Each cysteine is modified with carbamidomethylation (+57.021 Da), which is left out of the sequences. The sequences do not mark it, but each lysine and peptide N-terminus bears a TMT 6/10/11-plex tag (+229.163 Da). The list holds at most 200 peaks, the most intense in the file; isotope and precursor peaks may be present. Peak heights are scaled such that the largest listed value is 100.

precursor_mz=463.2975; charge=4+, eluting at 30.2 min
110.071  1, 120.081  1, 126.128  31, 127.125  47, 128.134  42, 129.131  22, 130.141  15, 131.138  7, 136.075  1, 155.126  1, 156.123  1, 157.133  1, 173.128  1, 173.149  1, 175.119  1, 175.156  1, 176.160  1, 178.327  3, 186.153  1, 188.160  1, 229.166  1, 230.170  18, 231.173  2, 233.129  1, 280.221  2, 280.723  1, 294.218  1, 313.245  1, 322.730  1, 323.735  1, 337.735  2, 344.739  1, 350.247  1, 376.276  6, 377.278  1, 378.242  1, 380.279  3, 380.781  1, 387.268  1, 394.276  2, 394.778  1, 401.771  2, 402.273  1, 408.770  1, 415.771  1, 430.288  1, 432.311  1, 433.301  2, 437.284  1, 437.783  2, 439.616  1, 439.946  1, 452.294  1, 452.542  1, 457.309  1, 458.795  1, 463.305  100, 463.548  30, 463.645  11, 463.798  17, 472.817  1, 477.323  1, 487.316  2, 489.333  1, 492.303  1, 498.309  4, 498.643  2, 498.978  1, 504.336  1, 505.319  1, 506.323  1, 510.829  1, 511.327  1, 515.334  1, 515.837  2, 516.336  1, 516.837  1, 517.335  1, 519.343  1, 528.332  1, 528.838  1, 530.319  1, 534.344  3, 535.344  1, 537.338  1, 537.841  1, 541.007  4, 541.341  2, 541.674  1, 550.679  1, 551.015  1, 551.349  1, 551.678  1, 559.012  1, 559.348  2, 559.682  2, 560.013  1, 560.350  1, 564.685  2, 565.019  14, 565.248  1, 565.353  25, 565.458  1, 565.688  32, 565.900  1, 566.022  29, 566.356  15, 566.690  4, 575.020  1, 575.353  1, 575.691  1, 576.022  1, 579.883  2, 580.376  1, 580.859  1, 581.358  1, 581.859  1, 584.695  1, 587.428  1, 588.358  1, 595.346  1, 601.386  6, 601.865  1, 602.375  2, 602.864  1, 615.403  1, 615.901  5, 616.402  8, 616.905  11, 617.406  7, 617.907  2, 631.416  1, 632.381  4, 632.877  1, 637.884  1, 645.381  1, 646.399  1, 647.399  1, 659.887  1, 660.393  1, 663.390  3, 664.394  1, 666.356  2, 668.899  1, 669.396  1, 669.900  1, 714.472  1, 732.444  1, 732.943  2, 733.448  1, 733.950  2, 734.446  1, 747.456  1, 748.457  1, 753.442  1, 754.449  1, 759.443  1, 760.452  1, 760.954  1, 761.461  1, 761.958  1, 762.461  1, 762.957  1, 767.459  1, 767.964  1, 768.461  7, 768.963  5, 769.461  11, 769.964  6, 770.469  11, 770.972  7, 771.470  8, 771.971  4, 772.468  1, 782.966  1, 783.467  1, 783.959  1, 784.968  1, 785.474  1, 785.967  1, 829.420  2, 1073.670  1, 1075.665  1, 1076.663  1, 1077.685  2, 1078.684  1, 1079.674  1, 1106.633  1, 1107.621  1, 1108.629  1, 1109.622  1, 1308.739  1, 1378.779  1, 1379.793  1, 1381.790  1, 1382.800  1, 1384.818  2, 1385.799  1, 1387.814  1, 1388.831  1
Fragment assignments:
* 376.276 = y1 +K
* 477.323 = y2 +T
* 534.344 = y3 +G
* 663.390 = y4 +E
* 510.829 = y5^2+ +K
* 632.381 = y7^2+ +GW
* 587.428 = b1 +K
* 294.218 = b1^2+
* 322.730 = b2^2+ +G
* 415.771 = b3^2+ +W
* 439.616 = b5^3+ +KE
* 492.303 = b7^3+ +GT
* 516.336 = y3-18
* 645.381 = y4-18
* 458.795 = prec-18^4+
* 230.170 = whole tag
* 126.128 = reporter ion
* 127.125 = reporter ion
* 128.134 = reporter ion
* 129.131 = reporter ion
* 130.141 = reporter ion
* 131.138 = reporter ion
* 231.173 = whole tag 13C
* 377.278 = y1 13C
* 511.327 = y5^2+ 13C
* 517.335 = y3-18 13C
* 535.344 = y3 13C
* 632.877 = y7^2+ 13C
* 664.394 = y4 13C
Candidate peptides:
  KGWKEGTK (0.90)
PTMs: only the fixed ones
Chemical formula: C74[13C]16H148N16[15N]4O20
Explained intensity: 29%
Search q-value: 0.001

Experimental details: Biological source: Homo sapiens. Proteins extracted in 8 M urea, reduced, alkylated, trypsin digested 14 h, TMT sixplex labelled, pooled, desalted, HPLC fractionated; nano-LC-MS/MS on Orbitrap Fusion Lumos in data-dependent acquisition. Protease: trypsin. Instrument = Orbitrap Fusion Lumos; fragmentation = HCD.